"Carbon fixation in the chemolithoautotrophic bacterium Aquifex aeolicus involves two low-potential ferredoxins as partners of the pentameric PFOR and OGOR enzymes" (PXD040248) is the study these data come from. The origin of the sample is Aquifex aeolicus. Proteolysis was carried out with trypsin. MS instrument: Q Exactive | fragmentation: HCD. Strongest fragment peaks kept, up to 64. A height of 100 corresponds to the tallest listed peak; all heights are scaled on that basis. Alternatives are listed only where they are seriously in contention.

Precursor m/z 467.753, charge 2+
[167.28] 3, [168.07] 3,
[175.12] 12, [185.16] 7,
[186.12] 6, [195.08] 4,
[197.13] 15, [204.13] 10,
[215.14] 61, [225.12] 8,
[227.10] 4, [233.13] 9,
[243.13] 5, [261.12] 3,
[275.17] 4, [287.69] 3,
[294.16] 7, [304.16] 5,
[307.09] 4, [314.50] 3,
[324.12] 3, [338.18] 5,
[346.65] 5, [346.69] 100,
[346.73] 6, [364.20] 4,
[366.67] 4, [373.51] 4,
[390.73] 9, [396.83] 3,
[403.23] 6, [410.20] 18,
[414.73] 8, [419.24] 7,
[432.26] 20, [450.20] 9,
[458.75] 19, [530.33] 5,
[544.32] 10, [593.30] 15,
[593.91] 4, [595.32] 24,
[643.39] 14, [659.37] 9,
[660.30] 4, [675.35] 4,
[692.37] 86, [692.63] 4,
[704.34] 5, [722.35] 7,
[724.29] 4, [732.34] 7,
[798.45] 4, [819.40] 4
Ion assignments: y1 = 175.12; a2 = 215.14; b2-H2O = 225.12; PY-CO internal = 233.13; b2 = 243.13; PY internal = 261.12; y2 = 304.16; y5-NH3^2 = 338.18; y5^2 = 346.69; y6^2 = 403.23; y3 = 432.26; p-H2O^2 = 458.75; y4 = 595.32; y5-NH3 = 675.35; y5 = 692.37
Suggested sequence: ELPYKER
Reliability: confident, 99%
Modified residues: none
Calculated monoisotopic mass: 933.4920 Da
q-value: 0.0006
Probable co-eluting peptide: NPEGNFAGK (2+, m/z 467.23): y2 = 204.13; y3 = 275.17; y6 = 593.30; y7 = 722.35; y8 = 819.40